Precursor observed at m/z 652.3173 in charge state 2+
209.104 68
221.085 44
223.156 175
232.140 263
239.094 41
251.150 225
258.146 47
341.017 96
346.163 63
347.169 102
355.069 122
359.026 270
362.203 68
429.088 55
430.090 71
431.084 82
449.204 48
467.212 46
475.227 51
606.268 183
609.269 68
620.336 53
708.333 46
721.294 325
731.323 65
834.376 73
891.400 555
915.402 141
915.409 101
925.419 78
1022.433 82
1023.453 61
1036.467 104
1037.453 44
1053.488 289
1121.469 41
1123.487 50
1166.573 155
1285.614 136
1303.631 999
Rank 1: HLQDDVSFSQK
P(correct): 99%
Alternatives: none
Mods: none
Error: -0.3 ppm
Share of listed intensity explained: 41%
Stretches of unproven order: S7-F8, S9-K11
Peak labels: 223.156 is a2 | 251.150 is b2 | 258.146 is y2-NH3 | 362.203 is y3 | 449.204 is internal-DVSF | 609.269 is b5 | 708.333 is b6 | 925.419 is y8 | 1036.467 is y9-NH3 | 1053.488 is y9 | 1166.573 is y10 | 1303.631 is precursor

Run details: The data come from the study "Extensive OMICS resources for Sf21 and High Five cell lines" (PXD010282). Organisms in this study: Spodoptera frugiperda and Trichoplusia ni. Sample conditions: strain: High Five; material: cells; extract: tryptic peptides, high pH reversed-phase prefractionated; method: MaxQuant Andromeda peak list, HCD FTMS. Enzyme used for proteolysis: trypsin. Fragments with a clear isotope pattern were recalculated as singly charged ions.